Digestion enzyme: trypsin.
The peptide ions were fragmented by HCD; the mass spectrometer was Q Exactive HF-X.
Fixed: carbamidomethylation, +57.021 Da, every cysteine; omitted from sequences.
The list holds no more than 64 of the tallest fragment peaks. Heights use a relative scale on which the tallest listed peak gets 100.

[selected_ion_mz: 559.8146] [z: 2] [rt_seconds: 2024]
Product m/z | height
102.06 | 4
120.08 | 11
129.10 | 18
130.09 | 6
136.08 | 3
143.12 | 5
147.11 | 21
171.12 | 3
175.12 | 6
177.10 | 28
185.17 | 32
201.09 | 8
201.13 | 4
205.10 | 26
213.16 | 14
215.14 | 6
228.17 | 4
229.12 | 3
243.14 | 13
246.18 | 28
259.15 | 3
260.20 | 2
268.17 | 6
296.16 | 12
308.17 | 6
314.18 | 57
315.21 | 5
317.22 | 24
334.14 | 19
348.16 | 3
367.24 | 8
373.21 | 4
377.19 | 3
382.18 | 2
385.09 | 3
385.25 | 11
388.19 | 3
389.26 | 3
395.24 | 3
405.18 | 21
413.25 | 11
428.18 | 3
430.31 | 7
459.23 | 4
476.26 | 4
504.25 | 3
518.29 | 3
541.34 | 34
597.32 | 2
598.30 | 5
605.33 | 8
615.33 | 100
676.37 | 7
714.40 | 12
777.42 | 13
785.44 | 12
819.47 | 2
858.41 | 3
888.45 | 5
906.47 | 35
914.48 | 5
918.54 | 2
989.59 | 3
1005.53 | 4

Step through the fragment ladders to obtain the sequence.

The precursor at m/z 559.8146 with charge 2+ has a neutral mass of 1117.615 Da.

The y ladder begins at 19.018 (water plus a proton) and is read from the C-terminus:
y1 175.12: +156.10 = R
y3 389.26: +214.14 = a gap that may be L/I + T (this step gives no order)
y5 605.33: +216.07 = a gap that may be D + T, or E + S (this step gives no order)
y6 676.37: +71.04 = A
y7 777.42: +101.05 = T
y8 906.47: +129.05 = E
y9 1005.53: +99.06 = V
Remaining mass between the last y ion and MH+: 113.09 = L/I

Result: LVETA[216.07][214.14]R, incomplete where a mass is shown. I and L are not distinguished.

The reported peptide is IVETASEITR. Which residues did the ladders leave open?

Gap 216.07 -> SE (216.075)
Gap 214.14 -> IT (214.132)
Calculated mass 1117.598 Da; observed 1117.615 Da.

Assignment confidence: near certain
Peak assignments: imm. E at 102.06, y1 at 175.12, a2 at 185.17, b2 at 213.16, y2-17 at 259.15, y3 at 389.26, y5 at 605.33, y6 at 676.37, y7 at 777.42, y8-18 at 888.45, y8 at 906.47, y9 at 1005.53
Probable co-eluting peptide: GFEAVPTQNR, charge 2, m/z 559.79; its peaks: b2 at 205.10, b3 at 334.14, b4 at 405.18, b5 at 504.25, y5 at 615.33, y6 at 714.40, y7 at 785.44, y8 at 914.48